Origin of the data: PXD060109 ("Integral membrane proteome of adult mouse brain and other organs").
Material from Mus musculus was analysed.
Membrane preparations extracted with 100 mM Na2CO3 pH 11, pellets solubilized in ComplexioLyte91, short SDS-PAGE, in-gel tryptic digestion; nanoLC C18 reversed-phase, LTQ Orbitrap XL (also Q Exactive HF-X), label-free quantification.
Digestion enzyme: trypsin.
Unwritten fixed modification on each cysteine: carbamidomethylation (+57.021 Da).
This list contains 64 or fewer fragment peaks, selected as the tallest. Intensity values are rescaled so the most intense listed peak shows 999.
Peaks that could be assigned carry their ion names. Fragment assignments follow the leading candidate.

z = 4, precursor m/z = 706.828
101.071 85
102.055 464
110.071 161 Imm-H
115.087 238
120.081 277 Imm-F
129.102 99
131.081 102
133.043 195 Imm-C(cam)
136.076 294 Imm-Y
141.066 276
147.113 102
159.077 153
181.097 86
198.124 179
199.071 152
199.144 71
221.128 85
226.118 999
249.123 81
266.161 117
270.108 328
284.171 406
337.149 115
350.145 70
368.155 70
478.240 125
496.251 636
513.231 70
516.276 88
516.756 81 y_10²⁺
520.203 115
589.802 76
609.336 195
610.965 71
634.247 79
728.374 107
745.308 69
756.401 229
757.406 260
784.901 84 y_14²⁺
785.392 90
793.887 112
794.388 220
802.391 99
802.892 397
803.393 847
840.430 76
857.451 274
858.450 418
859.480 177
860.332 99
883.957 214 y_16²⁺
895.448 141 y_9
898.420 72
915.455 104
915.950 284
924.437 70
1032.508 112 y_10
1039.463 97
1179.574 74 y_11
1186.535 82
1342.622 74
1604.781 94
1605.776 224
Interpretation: YTGDNSPYCPTIIYFHGNAGNIGHR (fairly confident, 90%)
Modified residues: only the fixed ones | Molecular formula: C125H178N36O38S | Calculated monoisotopic mass: 2823.2823 Da | Taxon: Mus musculus
Looks chimeric with: ASEPQPSGYDNLTFLPDHK, charge 3, m/z 706.00; its peaks: y_1 147.113, b_2 159.077, y_2 284.171, y_4 496.251, b_5 513.231, y_5 609.336, y_6 756.401, y_7 857.451